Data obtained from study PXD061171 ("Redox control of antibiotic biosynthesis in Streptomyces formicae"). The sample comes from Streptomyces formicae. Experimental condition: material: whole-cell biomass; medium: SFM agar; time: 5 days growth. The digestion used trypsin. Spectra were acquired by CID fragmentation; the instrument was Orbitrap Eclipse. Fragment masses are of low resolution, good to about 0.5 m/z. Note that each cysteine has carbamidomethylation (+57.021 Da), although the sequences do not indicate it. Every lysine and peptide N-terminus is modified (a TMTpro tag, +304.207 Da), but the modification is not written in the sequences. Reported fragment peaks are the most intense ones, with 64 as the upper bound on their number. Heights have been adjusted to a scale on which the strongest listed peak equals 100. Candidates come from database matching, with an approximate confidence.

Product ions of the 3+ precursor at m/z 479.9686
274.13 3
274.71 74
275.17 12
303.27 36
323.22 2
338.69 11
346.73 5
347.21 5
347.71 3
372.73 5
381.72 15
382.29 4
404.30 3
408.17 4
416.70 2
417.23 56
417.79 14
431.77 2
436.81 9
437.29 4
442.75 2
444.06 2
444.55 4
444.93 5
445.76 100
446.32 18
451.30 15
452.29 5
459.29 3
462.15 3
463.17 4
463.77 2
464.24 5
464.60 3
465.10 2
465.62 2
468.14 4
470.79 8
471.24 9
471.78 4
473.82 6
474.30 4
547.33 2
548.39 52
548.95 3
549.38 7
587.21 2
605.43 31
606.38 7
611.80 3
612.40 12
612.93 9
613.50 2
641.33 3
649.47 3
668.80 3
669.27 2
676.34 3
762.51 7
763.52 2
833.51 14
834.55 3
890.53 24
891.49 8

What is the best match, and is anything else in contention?
1) VSGTLAGPK (very strong, 99%)

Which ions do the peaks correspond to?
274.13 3 ?
274.71 74 y2²⁺ or b3²⁺
275.17 12 ?
303.27 36 y3²⁺
323.22 2 ?
338.69 11 y4²⁺
346.73 5 ?
347.21 5 ?
347.71 3 ?
372.73 5 ?
381.72 15 b5²⁺
382.29 4 ?
404.30 3 b1
408.17 4 ?
416.70 2 ?
417.23 56 b6²⁺
417.79 14 ?
431.77 2 ?
436.81 9 b7-H2O²⁺ or y6-H2O²⁺
437.29 4 ?
442.75 2 ?
444.06 2 ?
444.55 4 ?
444.93 5 ?
445.76 100 y6²⁺ or b7²⁺
446.32 18 ?
451.30 15 y1
452.29 5 y1 iso1
459.29 3 ?
462.15 3 ?
463.17 4 ?
463.77 2 ?
464.24 5 ?
464.60 3 ?
465.10 2 ?
465.62 2 ?
468.14 4 ?
470.79 8 ?
471.24 9 ?
471.78 4 ?
473.82 6 ?
474.30 4 ?
547.33 2 ?
548.39 52 y2 or b3
548.95 3 ?
549.38 7 ?
587.21 2 ?
605.43 31 y3
606.38 7 y3 iso1
611.80 3 ?
612.40 12 ?
612.93 9 ?
613.50 2 ?
641.33 3 ?
649.47 3 b4
668.80 3 ?
669.27 2 ?
676.34 3 ?
762.51 7 b5
763.52 2 b5 iso1
833.51 14 b6
834.55 3 b6 iso1
890.53 24 y6 or b7
891.49 8 ?

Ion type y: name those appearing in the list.
y1, y3 and y4.

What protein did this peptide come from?
D-3-phosphoglycerate dehydrogenase (J4032_07885, A0ABY3WLU8), residues 434 to 442; the same sequence is also encoded elsewhere (other genes: 1).

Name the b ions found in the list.
b1, b4, b5 and b6.